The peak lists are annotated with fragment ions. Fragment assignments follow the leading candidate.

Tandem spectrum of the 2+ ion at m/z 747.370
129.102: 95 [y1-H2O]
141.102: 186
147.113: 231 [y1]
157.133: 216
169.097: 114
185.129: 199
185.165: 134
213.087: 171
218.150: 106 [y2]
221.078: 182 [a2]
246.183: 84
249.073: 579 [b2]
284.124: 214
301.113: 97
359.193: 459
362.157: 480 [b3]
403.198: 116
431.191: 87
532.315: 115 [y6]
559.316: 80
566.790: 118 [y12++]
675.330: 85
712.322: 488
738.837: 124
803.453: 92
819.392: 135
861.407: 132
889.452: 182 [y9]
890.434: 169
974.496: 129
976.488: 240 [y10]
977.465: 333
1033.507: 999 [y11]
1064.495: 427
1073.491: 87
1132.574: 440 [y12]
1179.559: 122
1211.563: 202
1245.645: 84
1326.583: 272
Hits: {"VC[Methylthio]IVGSGNWGSAVAK": "99%"}
Modified residues: methylthio (MMTS) blocking on C2
Formula: C64H104N18O19S2
Calculated mass: 1492.7167 Da
Explained intensity: 43%
Cleavages seen: 8 of 14
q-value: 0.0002
Order not fixed by the main ion series: V1-C2, G7-W9, G10-V13

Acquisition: The origin of the sample is Rattus norvegicus. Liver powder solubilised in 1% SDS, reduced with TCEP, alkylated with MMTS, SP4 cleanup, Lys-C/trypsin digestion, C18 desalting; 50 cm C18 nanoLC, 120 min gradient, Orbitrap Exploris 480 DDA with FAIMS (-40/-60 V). Sample conditions: strain: BXH6 recombinant inbred; material: liver; genotype: wild type. Enzyme: trypsin. Instrument used: Orbitrap Exploris 480. Fragmentation used: HCD.